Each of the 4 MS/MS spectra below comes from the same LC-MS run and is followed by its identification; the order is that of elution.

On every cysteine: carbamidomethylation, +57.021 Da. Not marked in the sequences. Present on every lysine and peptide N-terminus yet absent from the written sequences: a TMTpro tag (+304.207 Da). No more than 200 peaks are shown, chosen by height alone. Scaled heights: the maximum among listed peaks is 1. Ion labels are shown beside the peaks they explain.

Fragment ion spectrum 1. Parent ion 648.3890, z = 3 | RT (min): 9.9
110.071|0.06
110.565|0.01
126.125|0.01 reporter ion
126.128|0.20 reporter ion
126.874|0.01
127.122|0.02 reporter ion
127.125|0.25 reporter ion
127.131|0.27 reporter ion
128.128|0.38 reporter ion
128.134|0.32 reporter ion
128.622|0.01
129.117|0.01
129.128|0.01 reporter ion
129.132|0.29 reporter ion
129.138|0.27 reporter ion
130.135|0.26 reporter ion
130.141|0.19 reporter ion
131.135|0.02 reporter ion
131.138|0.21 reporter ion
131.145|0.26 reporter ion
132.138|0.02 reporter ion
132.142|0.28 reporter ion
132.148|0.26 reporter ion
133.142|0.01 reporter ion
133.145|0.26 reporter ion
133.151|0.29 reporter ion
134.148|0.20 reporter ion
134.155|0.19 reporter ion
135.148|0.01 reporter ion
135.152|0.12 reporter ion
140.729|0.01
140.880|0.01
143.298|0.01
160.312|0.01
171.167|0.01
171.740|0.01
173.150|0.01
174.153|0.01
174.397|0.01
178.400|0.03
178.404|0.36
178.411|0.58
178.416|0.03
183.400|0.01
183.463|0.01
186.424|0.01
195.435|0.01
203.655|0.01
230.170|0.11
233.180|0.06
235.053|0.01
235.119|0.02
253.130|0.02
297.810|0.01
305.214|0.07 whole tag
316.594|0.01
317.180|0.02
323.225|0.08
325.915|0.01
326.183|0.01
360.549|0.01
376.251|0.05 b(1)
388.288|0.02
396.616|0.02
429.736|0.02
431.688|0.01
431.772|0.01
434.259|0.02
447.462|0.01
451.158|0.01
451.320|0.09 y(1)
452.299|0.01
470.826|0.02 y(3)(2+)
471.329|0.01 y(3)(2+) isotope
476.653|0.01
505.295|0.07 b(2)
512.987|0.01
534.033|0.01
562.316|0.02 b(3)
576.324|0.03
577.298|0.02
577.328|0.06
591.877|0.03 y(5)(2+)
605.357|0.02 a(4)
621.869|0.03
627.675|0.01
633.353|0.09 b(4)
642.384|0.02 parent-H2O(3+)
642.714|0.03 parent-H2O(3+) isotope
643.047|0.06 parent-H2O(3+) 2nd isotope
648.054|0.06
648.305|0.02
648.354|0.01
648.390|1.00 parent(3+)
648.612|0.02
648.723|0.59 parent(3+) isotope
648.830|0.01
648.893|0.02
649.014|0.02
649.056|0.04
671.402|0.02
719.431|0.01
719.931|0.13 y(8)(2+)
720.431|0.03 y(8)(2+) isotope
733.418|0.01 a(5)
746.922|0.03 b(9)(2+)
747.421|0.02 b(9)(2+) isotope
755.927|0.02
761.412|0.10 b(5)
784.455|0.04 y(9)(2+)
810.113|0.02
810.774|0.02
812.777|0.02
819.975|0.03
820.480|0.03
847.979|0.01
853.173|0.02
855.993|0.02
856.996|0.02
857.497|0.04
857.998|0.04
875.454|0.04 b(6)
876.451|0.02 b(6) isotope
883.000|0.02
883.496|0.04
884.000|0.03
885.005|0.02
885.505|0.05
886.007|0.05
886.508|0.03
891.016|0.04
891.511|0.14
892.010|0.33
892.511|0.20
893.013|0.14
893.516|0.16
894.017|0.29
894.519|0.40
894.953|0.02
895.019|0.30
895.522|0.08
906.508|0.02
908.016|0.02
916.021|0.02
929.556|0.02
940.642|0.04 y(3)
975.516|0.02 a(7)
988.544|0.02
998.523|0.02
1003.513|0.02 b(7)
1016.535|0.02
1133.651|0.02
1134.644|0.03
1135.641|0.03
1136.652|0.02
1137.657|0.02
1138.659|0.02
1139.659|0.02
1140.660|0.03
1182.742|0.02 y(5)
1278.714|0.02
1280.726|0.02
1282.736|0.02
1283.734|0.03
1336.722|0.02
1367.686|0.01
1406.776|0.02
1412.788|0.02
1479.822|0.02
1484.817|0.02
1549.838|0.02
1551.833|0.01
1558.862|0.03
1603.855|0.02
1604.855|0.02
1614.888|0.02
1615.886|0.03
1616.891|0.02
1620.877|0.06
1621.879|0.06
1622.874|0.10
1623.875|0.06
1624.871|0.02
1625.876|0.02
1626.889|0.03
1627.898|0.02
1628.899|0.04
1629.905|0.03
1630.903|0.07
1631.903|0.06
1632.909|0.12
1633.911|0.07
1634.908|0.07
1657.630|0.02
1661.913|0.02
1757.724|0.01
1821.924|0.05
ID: AEGAQNQGKK
Match probability: 0.99
Runners-up: nothing close
Elemental formula: C65[13C]21H146N18[15N]6O25; Calculated monoisotopic mass: 1942.1418 Da; Precursor mass error: +1.8 ppm; Explained intensity: 53%; Taxon: Homo sapiens

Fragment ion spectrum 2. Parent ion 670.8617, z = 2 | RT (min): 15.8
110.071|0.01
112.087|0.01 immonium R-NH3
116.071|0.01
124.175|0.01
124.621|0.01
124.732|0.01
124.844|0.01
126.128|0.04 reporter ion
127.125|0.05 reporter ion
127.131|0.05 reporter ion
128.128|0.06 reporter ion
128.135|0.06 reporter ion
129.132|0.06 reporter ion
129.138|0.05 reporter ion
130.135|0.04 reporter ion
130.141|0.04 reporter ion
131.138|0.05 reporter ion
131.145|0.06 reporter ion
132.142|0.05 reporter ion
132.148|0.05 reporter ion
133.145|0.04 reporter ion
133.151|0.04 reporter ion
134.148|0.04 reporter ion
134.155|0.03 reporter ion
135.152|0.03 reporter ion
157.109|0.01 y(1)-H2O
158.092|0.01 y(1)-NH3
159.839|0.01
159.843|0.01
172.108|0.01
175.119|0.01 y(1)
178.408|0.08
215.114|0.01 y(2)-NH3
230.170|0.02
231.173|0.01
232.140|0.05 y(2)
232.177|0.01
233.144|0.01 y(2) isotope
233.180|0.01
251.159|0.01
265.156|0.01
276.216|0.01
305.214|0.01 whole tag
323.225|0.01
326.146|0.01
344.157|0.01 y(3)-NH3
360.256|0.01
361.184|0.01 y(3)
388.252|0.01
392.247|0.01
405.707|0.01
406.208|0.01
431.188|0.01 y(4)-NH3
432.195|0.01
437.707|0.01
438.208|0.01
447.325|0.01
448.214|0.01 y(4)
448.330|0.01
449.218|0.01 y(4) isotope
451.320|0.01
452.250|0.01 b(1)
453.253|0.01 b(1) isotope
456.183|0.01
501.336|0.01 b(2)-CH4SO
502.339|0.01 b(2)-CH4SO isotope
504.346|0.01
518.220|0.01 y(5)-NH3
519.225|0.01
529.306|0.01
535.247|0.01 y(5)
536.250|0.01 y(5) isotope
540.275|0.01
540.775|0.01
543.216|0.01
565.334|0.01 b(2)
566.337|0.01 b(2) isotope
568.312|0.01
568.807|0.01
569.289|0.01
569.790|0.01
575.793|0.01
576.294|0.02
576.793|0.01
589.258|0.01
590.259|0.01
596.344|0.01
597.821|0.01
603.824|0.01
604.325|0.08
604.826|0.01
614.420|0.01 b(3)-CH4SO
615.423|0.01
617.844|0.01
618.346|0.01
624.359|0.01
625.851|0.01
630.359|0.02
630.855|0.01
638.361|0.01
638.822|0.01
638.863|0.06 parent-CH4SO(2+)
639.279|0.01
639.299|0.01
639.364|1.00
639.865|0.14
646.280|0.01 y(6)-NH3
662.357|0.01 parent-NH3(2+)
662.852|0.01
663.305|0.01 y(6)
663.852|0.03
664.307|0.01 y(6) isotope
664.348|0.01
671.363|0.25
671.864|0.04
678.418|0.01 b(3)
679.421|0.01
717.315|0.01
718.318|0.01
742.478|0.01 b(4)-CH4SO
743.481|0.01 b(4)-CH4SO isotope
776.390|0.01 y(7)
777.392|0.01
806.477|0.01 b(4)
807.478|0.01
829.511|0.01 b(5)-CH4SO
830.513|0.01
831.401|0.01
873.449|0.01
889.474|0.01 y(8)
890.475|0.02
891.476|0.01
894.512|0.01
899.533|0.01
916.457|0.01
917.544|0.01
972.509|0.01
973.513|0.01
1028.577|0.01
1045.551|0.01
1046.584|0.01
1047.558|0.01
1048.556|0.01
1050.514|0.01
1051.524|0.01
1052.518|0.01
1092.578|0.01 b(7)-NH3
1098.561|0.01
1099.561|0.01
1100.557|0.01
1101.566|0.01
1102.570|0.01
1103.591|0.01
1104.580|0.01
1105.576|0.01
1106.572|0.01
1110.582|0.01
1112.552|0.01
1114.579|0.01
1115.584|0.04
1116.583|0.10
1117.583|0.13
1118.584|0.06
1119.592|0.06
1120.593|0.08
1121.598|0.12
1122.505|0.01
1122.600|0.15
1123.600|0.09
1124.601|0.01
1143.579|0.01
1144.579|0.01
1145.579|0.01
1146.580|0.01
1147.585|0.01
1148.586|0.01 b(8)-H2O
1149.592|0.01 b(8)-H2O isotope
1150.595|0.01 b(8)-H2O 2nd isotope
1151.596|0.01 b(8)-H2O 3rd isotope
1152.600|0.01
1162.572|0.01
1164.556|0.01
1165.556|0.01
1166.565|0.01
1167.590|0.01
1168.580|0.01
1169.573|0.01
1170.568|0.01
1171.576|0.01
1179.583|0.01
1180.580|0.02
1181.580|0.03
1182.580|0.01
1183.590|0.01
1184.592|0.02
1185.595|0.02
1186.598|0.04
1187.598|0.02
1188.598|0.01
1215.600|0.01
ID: M[Oxidation]LLQSSEGR
Match probability: 0.90
Runners-up: nothing close
Elemental formula: C49[13C]7H98N14[15N]2O19S; Calculated monoisotopic mass: 1339.7090 Da; Precursor mass error: -0.1 ppm; Explained intensity: 27%; Taxon: Homo sapiens

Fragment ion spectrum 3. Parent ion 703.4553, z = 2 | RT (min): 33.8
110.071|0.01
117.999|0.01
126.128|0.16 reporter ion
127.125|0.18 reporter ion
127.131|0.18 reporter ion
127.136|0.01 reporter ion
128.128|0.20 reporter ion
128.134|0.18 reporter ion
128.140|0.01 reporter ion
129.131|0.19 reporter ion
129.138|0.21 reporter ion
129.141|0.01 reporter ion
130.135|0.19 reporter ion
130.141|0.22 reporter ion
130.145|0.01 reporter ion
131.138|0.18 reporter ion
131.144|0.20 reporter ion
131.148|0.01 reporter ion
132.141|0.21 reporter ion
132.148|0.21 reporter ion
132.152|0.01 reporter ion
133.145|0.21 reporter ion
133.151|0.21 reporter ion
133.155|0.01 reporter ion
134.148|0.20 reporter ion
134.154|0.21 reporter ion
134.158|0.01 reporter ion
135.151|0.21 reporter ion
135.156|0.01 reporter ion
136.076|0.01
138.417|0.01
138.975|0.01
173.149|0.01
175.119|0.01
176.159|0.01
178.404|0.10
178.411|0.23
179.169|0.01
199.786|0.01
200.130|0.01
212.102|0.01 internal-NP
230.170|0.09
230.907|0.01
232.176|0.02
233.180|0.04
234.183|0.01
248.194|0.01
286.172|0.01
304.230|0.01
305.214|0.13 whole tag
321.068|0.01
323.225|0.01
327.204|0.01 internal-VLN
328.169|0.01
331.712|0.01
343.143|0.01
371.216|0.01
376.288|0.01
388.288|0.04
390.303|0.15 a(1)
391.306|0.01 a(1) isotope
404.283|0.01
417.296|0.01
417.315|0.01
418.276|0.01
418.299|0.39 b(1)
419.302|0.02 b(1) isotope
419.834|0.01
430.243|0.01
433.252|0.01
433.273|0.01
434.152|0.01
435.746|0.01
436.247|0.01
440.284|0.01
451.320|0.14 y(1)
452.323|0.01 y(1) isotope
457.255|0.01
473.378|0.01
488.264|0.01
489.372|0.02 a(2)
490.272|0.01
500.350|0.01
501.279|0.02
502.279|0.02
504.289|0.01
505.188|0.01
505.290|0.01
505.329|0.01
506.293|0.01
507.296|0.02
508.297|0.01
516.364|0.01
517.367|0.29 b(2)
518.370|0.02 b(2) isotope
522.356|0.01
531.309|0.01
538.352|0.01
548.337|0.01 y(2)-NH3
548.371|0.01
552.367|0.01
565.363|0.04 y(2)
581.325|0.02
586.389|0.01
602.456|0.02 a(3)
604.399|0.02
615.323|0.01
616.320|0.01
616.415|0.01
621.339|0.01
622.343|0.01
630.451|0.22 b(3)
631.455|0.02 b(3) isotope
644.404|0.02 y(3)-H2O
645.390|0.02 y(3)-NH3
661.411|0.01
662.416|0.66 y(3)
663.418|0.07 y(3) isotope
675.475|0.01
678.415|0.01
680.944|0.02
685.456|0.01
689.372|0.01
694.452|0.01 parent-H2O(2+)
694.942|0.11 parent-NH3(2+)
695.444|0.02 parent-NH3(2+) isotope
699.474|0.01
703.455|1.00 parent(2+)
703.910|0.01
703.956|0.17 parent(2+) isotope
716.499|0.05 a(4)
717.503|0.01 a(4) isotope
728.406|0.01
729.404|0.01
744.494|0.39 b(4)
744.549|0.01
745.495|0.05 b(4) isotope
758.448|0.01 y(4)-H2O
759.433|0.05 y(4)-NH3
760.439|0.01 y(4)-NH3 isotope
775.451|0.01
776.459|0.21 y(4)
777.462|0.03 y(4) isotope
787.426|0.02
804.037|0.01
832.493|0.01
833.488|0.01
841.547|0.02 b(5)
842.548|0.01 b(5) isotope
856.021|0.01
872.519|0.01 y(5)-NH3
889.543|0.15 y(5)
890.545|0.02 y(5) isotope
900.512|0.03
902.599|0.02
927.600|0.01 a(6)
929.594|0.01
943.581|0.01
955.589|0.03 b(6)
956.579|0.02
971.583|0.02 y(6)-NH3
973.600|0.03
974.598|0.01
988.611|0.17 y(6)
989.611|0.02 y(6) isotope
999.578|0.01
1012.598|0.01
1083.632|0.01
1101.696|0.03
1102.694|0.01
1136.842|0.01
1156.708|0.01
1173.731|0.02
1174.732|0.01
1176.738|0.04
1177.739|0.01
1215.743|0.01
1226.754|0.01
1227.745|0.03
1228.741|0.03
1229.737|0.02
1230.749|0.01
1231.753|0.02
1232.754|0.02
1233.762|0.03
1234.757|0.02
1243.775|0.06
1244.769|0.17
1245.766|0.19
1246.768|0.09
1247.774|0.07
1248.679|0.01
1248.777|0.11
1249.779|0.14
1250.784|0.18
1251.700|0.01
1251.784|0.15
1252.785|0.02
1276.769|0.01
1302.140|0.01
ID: IVLNPNK
Match probability: 0.85
Runners-up: nothing close
Elemental formula: C52[13C]14H114N12[15N]4O16; Calculated monoisotopic mass: 1404.8950 Da; Precursor mass error: +0.8 ppm; Explained intensity: 75%

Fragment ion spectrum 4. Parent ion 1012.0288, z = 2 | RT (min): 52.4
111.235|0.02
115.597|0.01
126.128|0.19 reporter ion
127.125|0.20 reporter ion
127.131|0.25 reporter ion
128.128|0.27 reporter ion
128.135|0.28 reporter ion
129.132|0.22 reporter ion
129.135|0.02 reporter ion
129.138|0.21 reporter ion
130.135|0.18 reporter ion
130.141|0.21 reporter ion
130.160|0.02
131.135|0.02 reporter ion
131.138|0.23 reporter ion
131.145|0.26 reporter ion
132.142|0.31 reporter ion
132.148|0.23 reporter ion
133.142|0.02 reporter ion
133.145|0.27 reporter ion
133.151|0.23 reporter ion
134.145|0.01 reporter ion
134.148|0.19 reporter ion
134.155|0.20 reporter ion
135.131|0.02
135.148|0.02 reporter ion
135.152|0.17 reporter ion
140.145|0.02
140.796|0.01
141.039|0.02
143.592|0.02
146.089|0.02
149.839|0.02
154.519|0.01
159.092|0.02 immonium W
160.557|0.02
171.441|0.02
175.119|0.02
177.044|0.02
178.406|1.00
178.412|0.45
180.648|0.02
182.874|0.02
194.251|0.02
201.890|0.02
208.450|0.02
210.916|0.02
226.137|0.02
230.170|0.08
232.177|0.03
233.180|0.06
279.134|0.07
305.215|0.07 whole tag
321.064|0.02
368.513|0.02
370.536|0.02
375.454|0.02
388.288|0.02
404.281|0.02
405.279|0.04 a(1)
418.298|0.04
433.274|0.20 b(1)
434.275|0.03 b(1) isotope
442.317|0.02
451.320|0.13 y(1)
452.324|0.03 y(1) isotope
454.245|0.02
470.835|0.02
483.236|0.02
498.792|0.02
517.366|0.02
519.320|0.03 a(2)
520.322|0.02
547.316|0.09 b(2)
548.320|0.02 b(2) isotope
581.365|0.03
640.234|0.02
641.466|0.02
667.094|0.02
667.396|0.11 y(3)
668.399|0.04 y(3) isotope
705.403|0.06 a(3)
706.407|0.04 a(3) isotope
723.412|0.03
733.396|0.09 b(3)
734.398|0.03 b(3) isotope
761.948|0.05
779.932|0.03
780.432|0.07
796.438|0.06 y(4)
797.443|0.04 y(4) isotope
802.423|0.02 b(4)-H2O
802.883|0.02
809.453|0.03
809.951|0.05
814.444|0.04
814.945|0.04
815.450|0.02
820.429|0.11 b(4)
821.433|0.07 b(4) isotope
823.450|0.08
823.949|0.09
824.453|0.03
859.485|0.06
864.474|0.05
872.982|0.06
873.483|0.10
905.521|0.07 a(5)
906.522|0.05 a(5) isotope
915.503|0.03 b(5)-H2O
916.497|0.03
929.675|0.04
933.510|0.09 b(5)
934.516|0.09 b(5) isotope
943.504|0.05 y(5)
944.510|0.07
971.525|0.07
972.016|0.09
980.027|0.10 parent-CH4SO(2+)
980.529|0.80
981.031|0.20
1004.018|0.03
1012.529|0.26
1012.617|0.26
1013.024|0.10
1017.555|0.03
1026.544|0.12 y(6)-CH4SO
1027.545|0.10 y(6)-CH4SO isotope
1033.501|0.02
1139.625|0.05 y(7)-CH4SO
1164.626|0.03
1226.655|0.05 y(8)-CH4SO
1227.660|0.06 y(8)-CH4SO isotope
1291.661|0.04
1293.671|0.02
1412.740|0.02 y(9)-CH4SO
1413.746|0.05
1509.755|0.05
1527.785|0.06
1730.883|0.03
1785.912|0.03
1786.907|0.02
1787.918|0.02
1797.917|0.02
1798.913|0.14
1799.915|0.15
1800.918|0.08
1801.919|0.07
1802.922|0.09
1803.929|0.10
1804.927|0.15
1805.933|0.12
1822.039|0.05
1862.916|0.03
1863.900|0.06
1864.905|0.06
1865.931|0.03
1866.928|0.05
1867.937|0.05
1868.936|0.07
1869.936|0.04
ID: QNWSIM[Oxidation]FESEK
Match probability: 0.99
Runners-up: nothing close
Elemental formula: C78[13C]14H141N17[15N]4O27S; Calculated monoisotopic mass: 2022.0378 Da; Precursor mass error: +2.6 ppm; Explained intensity: 48%; Taxon: Homo sapiens

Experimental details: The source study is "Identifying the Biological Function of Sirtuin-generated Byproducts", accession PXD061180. Species sampled: Homo sapiens. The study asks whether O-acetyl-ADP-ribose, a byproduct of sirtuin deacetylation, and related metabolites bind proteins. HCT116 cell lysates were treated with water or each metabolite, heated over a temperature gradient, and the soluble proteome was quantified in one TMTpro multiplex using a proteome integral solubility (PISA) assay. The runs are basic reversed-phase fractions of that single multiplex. Sample conditions: strain: HCT116; material: cell lysate; extract: soluble fraction after 48-58 °C heat gradient; multiplexed treatments: water control, O-acetyl-ADP-ribose, ADP-ribose, nicotinamide, NAD, AMP (1 mM each). Digest: trypsin. Fragmentation by HCD; spectra measured on Orbitrap Fusion Lumos.